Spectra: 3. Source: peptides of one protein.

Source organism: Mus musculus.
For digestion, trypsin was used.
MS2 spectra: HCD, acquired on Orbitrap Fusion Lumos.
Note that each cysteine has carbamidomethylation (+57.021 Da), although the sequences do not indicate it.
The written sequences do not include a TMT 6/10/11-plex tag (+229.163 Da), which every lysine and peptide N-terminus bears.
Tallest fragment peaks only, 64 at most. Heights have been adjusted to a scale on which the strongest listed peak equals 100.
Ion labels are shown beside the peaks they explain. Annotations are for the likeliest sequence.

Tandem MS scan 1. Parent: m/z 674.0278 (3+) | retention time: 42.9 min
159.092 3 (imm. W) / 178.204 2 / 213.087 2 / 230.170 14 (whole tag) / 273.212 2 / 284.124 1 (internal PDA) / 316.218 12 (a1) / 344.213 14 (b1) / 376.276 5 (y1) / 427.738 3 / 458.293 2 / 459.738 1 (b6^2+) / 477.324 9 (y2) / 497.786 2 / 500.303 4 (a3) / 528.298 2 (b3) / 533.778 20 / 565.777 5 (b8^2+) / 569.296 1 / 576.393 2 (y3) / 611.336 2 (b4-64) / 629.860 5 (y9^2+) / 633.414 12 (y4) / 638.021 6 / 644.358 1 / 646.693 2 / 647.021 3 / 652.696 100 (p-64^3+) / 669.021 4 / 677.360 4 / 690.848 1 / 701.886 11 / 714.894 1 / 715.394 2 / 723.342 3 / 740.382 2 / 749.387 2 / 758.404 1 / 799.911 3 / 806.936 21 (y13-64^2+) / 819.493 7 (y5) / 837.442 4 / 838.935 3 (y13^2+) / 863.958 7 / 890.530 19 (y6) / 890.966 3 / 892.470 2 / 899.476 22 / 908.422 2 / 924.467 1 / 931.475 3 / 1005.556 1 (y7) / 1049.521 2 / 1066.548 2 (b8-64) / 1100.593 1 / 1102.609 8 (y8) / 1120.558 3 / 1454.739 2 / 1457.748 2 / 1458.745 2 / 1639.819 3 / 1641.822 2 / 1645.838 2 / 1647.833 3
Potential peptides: {"NPSM(+15.99)SRPDAWGVTK": 0.99}

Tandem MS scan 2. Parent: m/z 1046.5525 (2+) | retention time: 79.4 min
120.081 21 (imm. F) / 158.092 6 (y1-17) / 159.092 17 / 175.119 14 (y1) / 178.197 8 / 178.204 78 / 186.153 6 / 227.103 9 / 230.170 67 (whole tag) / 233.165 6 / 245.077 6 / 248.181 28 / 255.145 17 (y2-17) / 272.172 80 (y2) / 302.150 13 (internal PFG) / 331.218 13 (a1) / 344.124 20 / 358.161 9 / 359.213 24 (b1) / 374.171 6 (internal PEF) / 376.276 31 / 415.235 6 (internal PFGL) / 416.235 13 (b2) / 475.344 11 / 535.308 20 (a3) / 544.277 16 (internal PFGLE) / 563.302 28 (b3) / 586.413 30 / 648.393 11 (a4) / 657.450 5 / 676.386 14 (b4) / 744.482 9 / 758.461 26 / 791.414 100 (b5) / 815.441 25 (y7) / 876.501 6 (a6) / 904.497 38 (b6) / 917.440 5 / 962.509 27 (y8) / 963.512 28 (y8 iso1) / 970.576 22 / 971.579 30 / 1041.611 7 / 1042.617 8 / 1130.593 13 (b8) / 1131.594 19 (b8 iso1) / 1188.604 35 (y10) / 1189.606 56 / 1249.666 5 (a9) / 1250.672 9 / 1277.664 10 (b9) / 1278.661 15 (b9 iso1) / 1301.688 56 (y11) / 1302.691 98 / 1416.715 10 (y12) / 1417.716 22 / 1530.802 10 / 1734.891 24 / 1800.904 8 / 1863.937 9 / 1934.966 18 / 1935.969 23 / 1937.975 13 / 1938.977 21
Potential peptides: {"Q(+0.98)GFIDLPEFPFGLEPR": 0.99}

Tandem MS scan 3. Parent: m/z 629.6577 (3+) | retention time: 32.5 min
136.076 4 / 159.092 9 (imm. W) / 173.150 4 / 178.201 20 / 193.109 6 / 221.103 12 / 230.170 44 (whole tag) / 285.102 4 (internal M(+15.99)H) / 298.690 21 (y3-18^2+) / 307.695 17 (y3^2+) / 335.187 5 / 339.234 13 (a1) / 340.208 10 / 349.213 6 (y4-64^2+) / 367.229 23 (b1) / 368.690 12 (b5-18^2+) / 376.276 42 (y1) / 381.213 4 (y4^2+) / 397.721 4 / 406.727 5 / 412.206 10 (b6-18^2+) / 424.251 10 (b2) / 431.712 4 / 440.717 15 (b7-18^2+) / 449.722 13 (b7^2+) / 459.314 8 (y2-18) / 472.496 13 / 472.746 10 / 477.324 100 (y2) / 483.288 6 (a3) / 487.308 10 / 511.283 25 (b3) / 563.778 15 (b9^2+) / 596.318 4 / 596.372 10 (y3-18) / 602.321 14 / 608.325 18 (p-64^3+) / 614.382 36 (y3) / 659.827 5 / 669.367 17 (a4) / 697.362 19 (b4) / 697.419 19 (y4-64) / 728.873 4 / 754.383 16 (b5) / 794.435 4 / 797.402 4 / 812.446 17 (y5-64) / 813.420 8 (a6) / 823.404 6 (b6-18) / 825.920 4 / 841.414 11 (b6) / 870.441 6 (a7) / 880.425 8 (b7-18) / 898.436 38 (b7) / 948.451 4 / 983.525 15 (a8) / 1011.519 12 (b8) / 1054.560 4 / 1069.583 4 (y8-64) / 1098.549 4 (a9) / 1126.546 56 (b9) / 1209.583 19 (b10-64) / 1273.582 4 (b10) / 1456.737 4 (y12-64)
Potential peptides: {"HGSWGSGLDM(+15.99)HTK": 0.99}

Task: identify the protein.
Betaine--homocysteine S-methyltransferase 1 (Bhmt, O35490).

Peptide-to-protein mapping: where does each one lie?
QGFIDLPEFPFGLEPR (259-274), HGSWGSGLDMHTK (328-340), NPSMSRPDAWGVTK (364-377).

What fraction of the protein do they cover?
Coverage 11% (43/407 residues).